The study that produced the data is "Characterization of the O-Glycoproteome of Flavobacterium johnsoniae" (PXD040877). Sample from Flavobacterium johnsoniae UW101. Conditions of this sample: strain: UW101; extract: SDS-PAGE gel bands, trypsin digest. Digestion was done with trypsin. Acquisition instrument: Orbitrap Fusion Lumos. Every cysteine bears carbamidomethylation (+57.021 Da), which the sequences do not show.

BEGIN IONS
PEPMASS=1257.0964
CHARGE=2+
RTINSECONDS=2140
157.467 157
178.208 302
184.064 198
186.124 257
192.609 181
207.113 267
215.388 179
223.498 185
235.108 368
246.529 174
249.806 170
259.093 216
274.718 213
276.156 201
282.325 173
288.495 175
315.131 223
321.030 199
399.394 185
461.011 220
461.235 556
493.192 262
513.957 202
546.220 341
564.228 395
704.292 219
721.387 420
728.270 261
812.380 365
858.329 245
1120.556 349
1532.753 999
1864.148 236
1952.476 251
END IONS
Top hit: SFEEAMTGKPVTDGENVFIANEK
Probability correct: 90%
Modified residues: none
Elemental formula: C109H169N27O39S
Theoretical neutral mass: 2512.1792 Da
Error: -0.4 ppm
Explained intensity: 52%
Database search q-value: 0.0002
Protein match: Pyrrolo-quinoline quinone (Fjoh_1817, A5FIX4)
Protein positions: 215-237
Taxon: Flavobacterium johnsoniae
Measured neutral mass: 2512.178 Da
Order not shown by the fragments: S1-F2, M6-K9, P10-D13, G14-V17, F18-I19, A20-N21, E22-K23
Labelled peaks: 186.124 is int GK, 207.113 is a(2), 235.108 is b(2), 259.093 is int EE, 276.156 is y(2), 315.131 is int ANE, 461.235 is y(4), 493.192 is b(4), 546.220 is b(5)-H2O, 564.228 is b(5), 721.387 is y(6), 1120.556 is y(10), 1532.753 is y(14)